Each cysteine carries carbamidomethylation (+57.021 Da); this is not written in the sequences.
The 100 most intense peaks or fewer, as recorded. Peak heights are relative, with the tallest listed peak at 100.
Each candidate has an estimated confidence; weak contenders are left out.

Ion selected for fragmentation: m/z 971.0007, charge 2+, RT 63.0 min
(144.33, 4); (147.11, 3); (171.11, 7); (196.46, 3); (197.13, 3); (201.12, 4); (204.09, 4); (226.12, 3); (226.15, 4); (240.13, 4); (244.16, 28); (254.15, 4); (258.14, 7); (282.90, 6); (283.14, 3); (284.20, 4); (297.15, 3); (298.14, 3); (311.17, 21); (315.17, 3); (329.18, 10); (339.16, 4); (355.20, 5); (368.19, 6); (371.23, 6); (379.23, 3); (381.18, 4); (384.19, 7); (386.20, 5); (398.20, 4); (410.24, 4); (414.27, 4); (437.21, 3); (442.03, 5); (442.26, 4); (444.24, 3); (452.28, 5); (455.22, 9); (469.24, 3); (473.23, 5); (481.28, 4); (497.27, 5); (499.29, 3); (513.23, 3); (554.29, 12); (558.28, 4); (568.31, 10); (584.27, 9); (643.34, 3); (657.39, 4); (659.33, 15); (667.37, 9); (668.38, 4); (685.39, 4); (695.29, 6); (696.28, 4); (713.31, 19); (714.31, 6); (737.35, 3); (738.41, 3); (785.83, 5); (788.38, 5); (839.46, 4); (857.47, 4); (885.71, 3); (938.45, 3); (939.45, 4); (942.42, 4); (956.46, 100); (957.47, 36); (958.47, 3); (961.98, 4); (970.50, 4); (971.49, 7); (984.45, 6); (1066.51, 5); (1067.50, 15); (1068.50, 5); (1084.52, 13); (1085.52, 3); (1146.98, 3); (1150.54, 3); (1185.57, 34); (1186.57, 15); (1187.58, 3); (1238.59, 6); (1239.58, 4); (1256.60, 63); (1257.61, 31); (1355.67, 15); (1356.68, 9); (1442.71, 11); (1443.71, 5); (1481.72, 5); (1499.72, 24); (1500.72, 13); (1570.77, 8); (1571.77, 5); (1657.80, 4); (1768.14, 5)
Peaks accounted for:
y(1): 147.11
b(2): 171.11
internal LS: 201.12
internal QP: 226.12
y(2)-18: 226.15
internal GLS-18: 240.13
y(2): 244.16
internal GLS: 258.14
b(3): 284.20
internal QPA: 297.15
internal PAE: 298.14
internal AGSV: 315.17
internal GLSA: 329.18
y(3)-18: 355.20
b(4): 371.23
internal ATQP: 398.20
a(5): 414.27
b(5): 442.26
y(4): 444.24
b(6)-18: 481.28
b(6): 499.29
internal PAETN: 513.23
y(5): 558.28
b(7)-18: 568.31
internal PAETNA: 584.27
a(8): 657.39
y(6): 659.33
b(8)-18: 667.37
b(8)-18 isotope: 668.38
b(8): 685.39
b(9)-18: 738.41
y(7): 788.38
b(10)-18: 839.46
b(10): 857.47
y(9)-18: 938.45
y(9)-17: 939.45
y(9): 956.46
y(9) isotope: 957.47
y(9) 2nd isotope: 958.47
precursor-18^2: 961.98
y(10)-18: 1066.51
y(10)-17: 1067.50
y(10)-17 isotope: 1068.50
y(10): 1084.52
y(10) isotope: 1085.52
y(11): 1185.57
y(11) isotope: 1186.57
y(11) 2nd isotope: 1187.58
y(12)-18: 1238.59
y(12)-18 isotope: 1239.58
y(12): 1256.60
y(12) isotope: 1257.61
y(13): 1355.67
y(13) isotope: 1356.68
y(14): 1442.71
y(14) isotope: 1443.71
y(15)-18: 1481.72
y(15): 1499.72
y(15) isotope: 1500.72
y(16): 1570.77
y(16) isotope: 1571.77
y(17): 1657.80
Best candidate: LGLSAGSVATQPAETNAEPK [0.99]
Elemental formula: C82H137N23O31; Theoretical neutral mass: 1939.9851 Da; Precursor error: +0.9 ppm; Intensity explained: 76%; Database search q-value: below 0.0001; Protein match: Zinc finger CCCH-type containing 11A (zc3h11a, A0A671UBU3)

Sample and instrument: Source species: Sparus aurata. Proteins were cut into peptides with trypsin. Spectra from Q Exactive.